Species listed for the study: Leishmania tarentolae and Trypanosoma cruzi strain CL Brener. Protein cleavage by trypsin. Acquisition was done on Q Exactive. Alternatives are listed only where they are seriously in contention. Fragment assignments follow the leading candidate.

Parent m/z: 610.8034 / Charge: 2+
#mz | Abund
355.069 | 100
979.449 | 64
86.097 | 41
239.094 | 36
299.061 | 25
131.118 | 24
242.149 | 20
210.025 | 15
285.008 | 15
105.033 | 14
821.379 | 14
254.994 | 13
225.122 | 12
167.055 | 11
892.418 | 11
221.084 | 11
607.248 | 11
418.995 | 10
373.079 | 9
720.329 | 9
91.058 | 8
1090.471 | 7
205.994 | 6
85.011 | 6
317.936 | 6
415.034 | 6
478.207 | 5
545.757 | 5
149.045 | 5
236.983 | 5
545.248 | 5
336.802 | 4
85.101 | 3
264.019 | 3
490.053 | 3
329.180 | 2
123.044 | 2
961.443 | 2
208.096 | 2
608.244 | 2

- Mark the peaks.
  y4 478.207
y5 +E 607.248
y6 +I 720.329
y7 +T 821.379
y8 +A 892.418
y9 +S 979.449
b2 +LQ 242.149
b3 +S 329.180
y9-H2O 961.443
y10-NH3 1090.471
y10-H2O^2 545.248
b2-NH3 225.122
L/I immonium 86.097

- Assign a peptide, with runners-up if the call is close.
    LQSATIEECAR - 99%

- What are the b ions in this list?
  b2 and b3.

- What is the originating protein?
  Eukaryotic translation initiation factor 5, putative (Tc00.1047053504119.10, Q4CSE1, Trypanosoma cruzi), residues 304 to 314.

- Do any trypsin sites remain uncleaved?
  It has none.